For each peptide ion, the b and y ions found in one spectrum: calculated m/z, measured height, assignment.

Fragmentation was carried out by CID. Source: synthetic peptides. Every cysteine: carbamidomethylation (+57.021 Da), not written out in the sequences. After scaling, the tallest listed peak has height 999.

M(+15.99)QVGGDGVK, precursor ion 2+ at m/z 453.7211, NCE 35
147.113 51 "y1"
209.618 31 "y4^2+"
238.129 10 "y5^2+"
246.181 10 "y2"
266.640 155 "y6^2+"
276.101 391 "b2"
303.203 175 "y3"
316.174 10 "y7^2+"
375.170 422 "b3"
380.203 21 "y8^2+"
418.230 72 "y4"
432.191 82 "b4"
475.251 72 "y5"
489.213 21 "b5"
532.273 999 "y6"
604.240 113 "b6"
631.341 844 "y7"
661.261 21 "b7"
759.400 72 "y8"
760.329 72 "b8"

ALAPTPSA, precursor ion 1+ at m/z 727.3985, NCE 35
256.166 30 "b3"
274.140 380 "y3"
375.187 20 "y4"
454.266 340 "b5"
472.240 999 "y5"
543.277 290 "y6"
551.319 10 "b6"
638.351 110 "b7"

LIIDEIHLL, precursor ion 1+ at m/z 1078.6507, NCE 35
382.245 80 "y3"
495.329 40 "y4"
584.329 50 "b5"
624.372 20 "y5"
697.413 60 "b6"
739.398 20 "y6"
834.472 579 "b7"
852.483 30 "y7"
947.556 999 "b8"
965.567 20 "y8"